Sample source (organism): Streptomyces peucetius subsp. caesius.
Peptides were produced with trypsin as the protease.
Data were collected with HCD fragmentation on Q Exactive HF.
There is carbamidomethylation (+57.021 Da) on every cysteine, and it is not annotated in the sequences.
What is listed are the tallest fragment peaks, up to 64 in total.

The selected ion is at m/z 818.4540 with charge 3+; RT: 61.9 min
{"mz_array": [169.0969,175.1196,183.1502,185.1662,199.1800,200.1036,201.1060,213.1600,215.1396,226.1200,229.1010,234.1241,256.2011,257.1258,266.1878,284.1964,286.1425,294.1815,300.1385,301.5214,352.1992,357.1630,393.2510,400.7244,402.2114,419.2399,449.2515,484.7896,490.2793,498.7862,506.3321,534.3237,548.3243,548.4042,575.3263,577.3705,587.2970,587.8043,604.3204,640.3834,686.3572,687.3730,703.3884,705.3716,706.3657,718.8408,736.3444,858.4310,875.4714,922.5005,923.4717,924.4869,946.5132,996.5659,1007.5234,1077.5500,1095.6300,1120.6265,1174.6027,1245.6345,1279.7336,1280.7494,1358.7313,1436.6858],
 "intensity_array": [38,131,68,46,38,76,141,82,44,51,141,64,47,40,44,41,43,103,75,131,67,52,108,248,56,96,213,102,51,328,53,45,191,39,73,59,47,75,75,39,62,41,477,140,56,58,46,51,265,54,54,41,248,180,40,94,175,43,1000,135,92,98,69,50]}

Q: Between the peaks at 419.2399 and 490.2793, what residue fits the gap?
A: gap=71.0394; residue=alanine (A); residue mass=71.0371

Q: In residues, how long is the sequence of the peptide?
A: Peptide length = 24 residues.

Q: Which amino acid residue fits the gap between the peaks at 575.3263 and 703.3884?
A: For a gap of 128.0621, the match is glutamine (Q), with residue mass 128.0586.

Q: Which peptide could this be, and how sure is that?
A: IGPHAVQPPVVLAPMAGITNAPFR 0.99

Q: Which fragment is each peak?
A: int(AP) (169.0969), y1 (175.1196), int(VL-CO) (185.1662), int(PM-CO) (201.1060), int(VL) (213.1600), int(IT) (215.1396), int(QP) (226.1200), int(PM) (229.1010), int(VLA) (284.1964), int(PPV) (294.1815), int(APM) (300.1385), b7(2+) (352.1992), int(PPVV) (393.2510), b8(2+) (400.7244), y3-NH3 (402.2114), y3 (419.2399), b9(2+) (449.2515), y4 (490.2793), b10(2+) (498.7862), int(PPVVL) (506.3321), b11(2+) (548.3243), b6 (575.3263), int(PPVVLA) (577.3705), y5-NH3 (587.2970), y11(2+) (587.8043), y5 (604.3204), b13(2+) (640.3834), b7-NH3 (686.3572), b7 (703.3884), y6 (705.3716), y8 (875.4714), y9 (946.5132), b10 (996.5659), y10 (1077.5500), b11 (1095.6300), y11 (1174.6027), y12 (1245.6345), b13 (1279.7336), y13 (1358.7313)

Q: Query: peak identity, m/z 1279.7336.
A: The peak at m/z 1279.7336 is the ion b13, which here means the first 13 residues (IGPHAVQPPVVLA), charge 1+.